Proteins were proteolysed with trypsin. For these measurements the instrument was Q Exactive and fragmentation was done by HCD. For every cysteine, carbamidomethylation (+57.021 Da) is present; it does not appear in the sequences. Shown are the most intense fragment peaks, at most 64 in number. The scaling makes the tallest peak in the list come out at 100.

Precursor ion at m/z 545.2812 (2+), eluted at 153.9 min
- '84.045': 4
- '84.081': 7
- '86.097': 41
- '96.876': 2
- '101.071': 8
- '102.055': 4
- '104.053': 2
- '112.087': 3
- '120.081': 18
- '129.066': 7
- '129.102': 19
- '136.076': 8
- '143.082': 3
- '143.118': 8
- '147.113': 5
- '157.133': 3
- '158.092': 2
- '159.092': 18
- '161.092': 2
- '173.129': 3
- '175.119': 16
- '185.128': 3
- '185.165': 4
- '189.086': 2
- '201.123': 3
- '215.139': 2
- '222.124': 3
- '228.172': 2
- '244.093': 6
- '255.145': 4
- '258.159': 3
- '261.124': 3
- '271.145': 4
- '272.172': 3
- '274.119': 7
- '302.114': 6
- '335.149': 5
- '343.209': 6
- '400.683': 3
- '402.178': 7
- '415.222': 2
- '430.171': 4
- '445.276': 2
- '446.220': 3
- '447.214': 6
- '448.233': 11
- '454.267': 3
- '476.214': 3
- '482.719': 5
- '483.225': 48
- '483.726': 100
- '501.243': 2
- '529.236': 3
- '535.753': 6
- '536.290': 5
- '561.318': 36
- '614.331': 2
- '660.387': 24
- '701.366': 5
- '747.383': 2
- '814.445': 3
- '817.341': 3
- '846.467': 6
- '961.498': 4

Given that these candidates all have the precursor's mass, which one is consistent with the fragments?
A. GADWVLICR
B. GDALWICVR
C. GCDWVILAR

GADWVLICR, candidate A.

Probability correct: 0.99
What each peak is: 86.10 [imm. L/I]; 101.07 [a2+]; 112.09 [imm. R-NH3]; 129.07 [b2+]; 158.09 [y1-NH3+]; 159.09 [imm. W]; 175.12 [y1+]; 244.09 [b3+]; 335.15 [y2+]; 402.18 [a4+]; 415.22 [y6-NH3++]; 430.17 [b4+]; 448.23 [y3+]; 501.24 [a5+]; 529.24 [b5+]; 561.32 [y4+]; 660.39 [y5+]; 846.47 [y6+]; 961.50 [y7+]